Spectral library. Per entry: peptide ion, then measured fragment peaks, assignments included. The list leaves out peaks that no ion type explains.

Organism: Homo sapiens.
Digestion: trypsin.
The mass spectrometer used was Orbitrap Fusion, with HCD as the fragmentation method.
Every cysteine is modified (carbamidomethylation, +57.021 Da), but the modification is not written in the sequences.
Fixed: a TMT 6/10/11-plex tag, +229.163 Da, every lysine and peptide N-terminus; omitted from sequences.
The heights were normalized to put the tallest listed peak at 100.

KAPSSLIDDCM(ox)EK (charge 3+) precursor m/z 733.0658
711.733 / 100 = prec-CH4SO^3+
521.837 / 22 = b6^2+
635.892 / 20 = b8^2+
693.406 / 19 = b9^2+
978.440 / 16 = y6-CH4SO
578.379 / 14 = b7^2+
465.294 / 11 = b5^2+
376.276 / 11 = y1
863.414 / 10 = y5-CH4SO
230.170 / 9 = cleaved tag
748.386 / 8 = y4-CH4SO
1042.440 / 8 = y6
505.317 / 6 = y2
927.413 / 6 = y5
588.356 / 5 = y3-CH4SO
329.735 / 5 = b2^2+
1042.664 / 5 = b6
727.059 / 5 = prec-H2O^3+
1091.522 / 4 = y7-CH4SO
773.423 / 4 = b10^2+
812.384 / 4 = y4
421.779 / 4 = b4^2+
1155.519 / 3 = y7
587.428 / 3 = b1
658.466 / 3 = b2
1270.776 / 2 = b8
929.583 / 2 = b5
652.355 / 2 = y3
294.218 / 2 = b1^2+
1385.814 / 2 = b9
1155.756 / 1 = b7
Confidence: high

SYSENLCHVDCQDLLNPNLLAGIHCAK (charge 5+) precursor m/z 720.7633
919.388 / 100 = b13^2+
711.908 / 43 = y11^2+
744.402 / 35 = y4
717.830 / 30 = b10^2+
607.343 / 28 = y3
975.930 / 24 = b14^2+
914.509 / 23 = y6
985.545 / 22 = y7
212.103 / 21 = int NP
1083.496 / 19 = b7
493.276 / 19 = y7^2+
810.384 / 17 = b5
110.071 / 17 = H immonium
549.818 / 15 = y8^2+
768.929 / 15 = y12^2+
610.780 / 14 = b8^2+
372.705 / 14 = y4^2+
923.465 / 13 = b6
447.312 / 13 = y2
663.383 / 13 = y10^2+
325.187 / 13 = int LNP
376.275 / 12 = y1
660.316 / 11 = b9^2+
606.861 / 11 = y9^2+ iso1
910.876 / 11 = b13-NH3^2+
1098.631 / 11 = y8
797.845 / 10 = b11^2+
861.873 / 9 = b12^2+
606.362 / 9 = y9^2+
696.341 / 9 = b4
1220.556 / 7 = b8
457.756 / 7 = y6^2+
475.274 / 6 = y11^3+ iso1
474.942 / 6 = y11^3+
230.169 / 6 = cleaved tag
228.134 / 5 = int NL
480.266 / 5 = b2
567.298 / 5 = b3
1032.478 / 5 = b15^2+
709.319 / 4 = b10-NH3^2+
404.123 / 4 = int DCQ
133.043 / 4 = C(cam) immonium
703.398 / 4 = y11-NH3^2+
566.332 / 4 = int PNLLAG
857.490 / 3 = y5
1211.716 / 3 = y9
Confidence: high

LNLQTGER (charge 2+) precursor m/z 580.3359
175.119 / 100 = y1
230.170 / 91 = cleaved tag
698.440 / 83 = b4
817.418 / 81 = y7
985.552 / 66 = b7
571.826 / 65 = prec-NH3^2+
457.297 / 57 = b2
570.382 / 46 = b3
343.254 / 42 = b1
799.488 / 38 = b5
571.331 / 36 = prec-H2O^2+
856.509 / 30 = b6
158.092 / 26 = y1-NH3
315.259 / 26 = a1
344.156 / 21 = y3-NH3
703.374 / 21 = y6
445.203 / 20 = y4-NH3
957.559 / 19 = a7
590.289 / 18 = y5
542.387 / 17 = a3
462.231 / 16 = y4
670.446 / 12 = a4
187.071 / 12 = int GE
112.087 / 11 = R-NH3 immonium
287.135 / 11 = y2-NH3
361.183 / 10 = y3
839.487 / 9 = b6-NH3
102.055 / 8 = E immonium
159.076 / 8 = int TG
838.496 / 6 = b6-H2O
288.119 / 5 = int TGE
Confidence: high

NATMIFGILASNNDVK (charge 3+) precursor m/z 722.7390
964.513 / 100 = b7
760.423 / 44 = b5
376.275 / 36 = y1
905.490 / 34 = y6
647.339 / 31 = b4
1077.596 / 30 = b8
475.344 / 29 = y2
976.526 / 26 = y7
907.491 / 18 = b6
818.457 / 17 = y5
120.081 / 15 = F immonium
704.415 / 14 = y4
590.371 / 13 = y3
959.499 / 11 = y7-NH3
230.170 / 11 = cleaved tag
888.464 / 10 = y6-NH3
1089.611 / 9 = y8
1190.684 / 7 = b9
516.298 / 6 = b3
801.431 / 5 = y5-NH3
1049.601 / 5 = a8
1261.715 / 3 = b10
205.097 / 3 = int FG
318.181 / 3 = int IFG
732.423 / 3 = a5
185.128 / 3 = int LA
687.389 / 2 = y4-NH3
887.474 / 2 = y6-H2O
498.288 / 2 = b3-H2O
629.331 / 2 = b4-H2O
431.151 / 2 = int SNND
104.052 / 2 = M immonium
202.082 / 2 = int SN
Confidence: high